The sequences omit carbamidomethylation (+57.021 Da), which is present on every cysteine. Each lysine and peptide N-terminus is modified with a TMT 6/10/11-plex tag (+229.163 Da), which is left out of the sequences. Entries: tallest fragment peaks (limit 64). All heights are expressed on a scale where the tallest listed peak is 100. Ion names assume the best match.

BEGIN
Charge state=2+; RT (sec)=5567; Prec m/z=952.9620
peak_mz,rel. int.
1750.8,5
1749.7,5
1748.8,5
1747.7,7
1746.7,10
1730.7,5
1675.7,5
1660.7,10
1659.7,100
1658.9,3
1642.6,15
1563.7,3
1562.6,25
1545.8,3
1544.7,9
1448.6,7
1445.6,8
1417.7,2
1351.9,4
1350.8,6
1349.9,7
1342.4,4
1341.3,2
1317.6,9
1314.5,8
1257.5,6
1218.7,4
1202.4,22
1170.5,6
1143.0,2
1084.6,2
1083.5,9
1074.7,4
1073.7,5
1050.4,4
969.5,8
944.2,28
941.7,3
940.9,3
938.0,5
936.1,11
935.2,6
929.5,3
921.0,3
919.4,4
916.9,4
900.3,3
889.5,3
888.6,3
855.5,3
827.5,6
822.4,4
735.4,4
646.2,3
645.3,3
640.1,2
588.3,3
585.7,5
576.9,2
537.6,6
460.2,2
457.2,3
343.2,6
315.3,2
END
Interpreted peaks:
y4	460.2
y7	735.4
y8	822.4
y10	1050.4
y13	1317.6
y14	1448.6
y15	1562.6
b1	343.2
b2	457.2
b3	588.3
b6	855.5
b7	969.5
b8	1083.5
b9	1170.5
b10	1257.5
b11	1314.5
b12	1445.6
b13	1544.7
b14	1659.7
b15	1730.7
y9-NH3	919.4
y12-H2O	1202.4
b14-NH3	1642.6
a1	315.3
a6	827.5
a12	1417.7
parent-H2O++	944.2
b8 13C	1084.6
b13 13C	1545.8
y15 13C	1563.7
b14 13C	1660.7
Putative IDs:
- INMN[-17.0265]GINNSSGMVDAR (confidence 70%)
Neutral mass: 1903.909 Da

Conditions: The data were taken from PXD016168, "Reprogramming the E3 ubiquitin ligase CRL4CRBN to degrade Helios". Origin (species): Homo sapiens. The sample: run type: fraction series; strain: Jurkat; material: cells; health: T-cell acute lymphoblastic leukemia cell line; time: 4 hours; tmt channels: vehicle (DMSO) x3, ALV1 1 µM, ALV2 1 µM; fraction: 5. Proteins were proteolysed with trypsin. Fragmentation by CID; spectra measured on Orbitrap Fusion Lumos. MS2 resolution: low (0.5 m/z tolerance).